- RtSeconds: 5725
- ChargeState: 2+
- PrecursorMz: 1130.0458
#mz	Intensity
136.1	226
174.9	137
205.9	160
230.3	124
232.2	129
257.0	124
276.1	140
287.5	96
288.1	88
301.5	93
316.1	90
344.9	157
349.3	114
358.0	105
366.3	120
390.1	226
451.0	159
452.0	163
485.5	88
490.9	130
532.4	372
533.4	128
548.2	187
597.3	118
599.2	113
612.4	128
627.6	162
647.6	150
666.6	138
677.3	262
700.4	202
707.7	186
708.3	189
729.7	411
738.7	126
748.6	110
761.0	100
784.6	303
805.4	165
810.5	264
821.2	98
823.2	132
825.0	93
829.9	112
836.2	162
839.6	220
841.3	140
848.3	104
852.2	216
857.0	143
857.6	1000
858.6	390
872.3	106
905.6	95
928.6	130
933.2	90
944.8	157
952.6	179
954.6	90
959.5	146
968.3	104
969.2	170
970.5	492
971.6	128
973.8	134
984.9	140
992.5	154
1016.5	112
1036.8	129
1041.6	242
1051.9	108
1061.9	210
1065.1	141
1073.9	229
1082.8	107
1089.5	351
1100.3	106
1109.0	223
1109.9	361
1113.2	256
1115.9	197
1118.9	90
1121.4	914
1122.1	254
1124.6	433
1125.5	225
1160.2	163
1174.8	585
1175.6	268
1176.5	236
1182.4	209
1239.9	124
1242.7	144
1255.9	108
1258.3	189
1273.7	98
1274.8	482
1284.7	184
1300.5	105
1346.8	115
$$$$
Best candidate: QFGYNNDFVGFIPLDAASQR - very high, 99%
Modifications: none; Chemical formula: C103H147N27O31; Calculated monoisotopic mass: 2258.0756 Da; Precursor mass error: +0.6 ppm; Share of listed intensity explained: 28%; Bonds covered: 6 of 19; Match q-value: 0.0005; Organism: Methylorubrum extorquens; Residues whose order the peaks leave open: Q1-F2, G3-F8, G10-F11, P13-D15, A16-R20
Peaks accounted for: 857.6: y8; 1121.4: p-H2O 2+; 1174.8: y11; 970.5: y9; 1124.6: b10-H2O; 858.6: y8 isotope; 532.4: y5; 136.1: imm Y; 839.6: b7 or y8-H2O; 952.6: y9-H2O; 276.1: b2; 971.6: y9 isotope; 533.4: y5 isotope; 1273.7: y12; 316.1: b3-NH3

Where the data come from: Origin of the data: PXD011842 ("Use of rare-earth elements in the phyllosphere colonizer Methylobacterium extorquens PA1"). Taxonomy: Methylorubrum extorquens PA1. Sample details: strain: PA1; material: bacterial cells; setting: in planta (Arabidopsis thaliana phyllosphere). The protein sample was treated with trypsin for digestion. The spectra come from Orbitrap Fusion, and fragmentation was by HCD. Low-resolution MS/MS; allow 0.5 m/z on fragment masses.